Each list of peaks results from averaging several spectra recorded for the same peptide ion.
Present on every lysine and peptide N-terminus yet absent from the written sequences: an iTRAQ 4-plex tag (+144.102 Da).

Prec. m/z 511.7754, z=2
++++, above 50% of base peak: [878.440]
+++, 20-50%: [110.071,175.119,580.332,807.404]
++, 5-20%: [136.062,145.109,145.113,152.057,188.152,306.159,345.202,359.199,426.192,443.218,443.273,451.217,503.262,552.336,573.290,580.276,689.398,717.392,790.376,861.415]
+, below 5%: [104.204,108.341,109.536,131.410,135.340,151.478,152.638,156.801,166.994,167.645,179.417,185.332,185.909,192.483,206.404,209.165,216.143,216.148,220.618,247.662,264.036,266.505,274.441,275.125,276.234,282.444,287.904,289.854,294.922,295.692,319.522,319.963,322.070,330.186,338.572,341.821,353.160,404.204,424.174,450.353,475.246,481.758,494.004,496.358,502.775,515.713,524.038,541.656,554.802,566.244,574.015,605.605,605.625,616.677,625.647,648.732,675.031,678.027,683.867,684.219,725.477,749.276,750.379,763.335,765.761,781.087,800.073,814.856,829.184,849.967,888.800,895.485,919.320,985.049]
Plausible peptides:
* AGGLHHMR - 99%
Monoisotopic mass: 1021.5362 Da
Intensity explained: 44%
Fragment annotation: 175.119 -> y1 +R, 306.159 -> y2 +M, 443.218 -> y3 +H, 580.276 -> y4 +H, 750.379 -> y6 +GL, 807.404 -> y7 +G, 404.204 -> y7^2+, 216.148 -> b1 +A, 330.186 -> b3 +GG, 443.273 -> b4 +L, 580.332 -> b5 +H, 717.392 -> b6 +H, 359.199 -> b6^2+, 426.192 -> y3-NH3, 790.376 -> y7-NH3, 188.152 -> a1, 552.336 -> a5, 689.398 -> a6, 502.775 -> precursor-H2O^2+, 503.262 -> precursor-NH3^2+, 110.071 -> H immonium, 145.109 -> cleaved tag

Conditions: The sample was obtained from Plasmodium falciparum. The fragmentation method was HCD.